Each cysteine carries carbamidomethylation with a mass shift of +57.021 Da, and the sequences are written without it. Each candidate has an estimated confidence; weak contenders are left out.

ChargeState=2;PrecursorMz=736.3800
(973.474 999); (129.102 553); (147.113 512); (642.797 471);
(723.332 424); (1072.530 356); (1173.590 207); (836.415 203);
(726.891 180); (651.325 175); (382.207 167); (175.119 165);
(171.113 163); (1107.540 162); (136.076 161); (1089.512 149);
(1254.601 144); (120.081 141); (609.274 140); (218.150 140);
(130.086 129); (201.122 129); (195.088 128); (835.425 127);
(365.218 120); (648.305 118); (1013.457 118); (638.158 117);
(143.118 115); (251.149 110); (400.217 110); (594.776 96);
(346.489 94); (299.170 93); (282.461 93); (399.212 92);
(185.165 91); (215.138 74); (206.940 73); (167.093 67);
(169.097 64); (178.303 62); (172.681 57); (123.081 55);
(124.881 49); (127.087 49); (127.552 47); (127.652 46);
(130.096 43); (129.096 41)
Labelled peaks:
ion	m/z
y1 +K	147.113
y2 +A	218.150
y3 +F	365.218
y6 +NEN[Deamidated]	723.332
y7 +I	836.415
y8 +H	973.474
y10 +TV	1173.590
y11^2 +Q	651.325
b2 +GL	171.113
b3 +Q	299.170
b4 +T	400.217
b10	1107.540
b11 +F	1254.601
y1-18	129.102
y1-17	130.086
y2-17	201.122
b4-18	382.207
a2	143.118
HI internal	251.149
imm F	120.081
Suggested sequence: GLQTVHINEN[Deamidated]FAK, 65%; else GLQTVHIN[Deamidated]ENFAK, 30%
The doubt is over which residue is modified.
Protein's organism: Homo sapiens

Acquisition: This sample is of Homo sapiens origin. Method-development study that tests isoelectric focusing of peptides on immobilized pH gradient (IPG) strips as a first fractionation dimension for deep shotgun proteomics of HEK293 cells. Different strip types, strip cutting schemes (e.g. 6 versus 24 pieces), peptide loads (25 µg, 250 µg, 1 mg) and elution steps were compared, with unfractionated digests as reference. Protein cleavage by trypsin. Fragmented using HCD.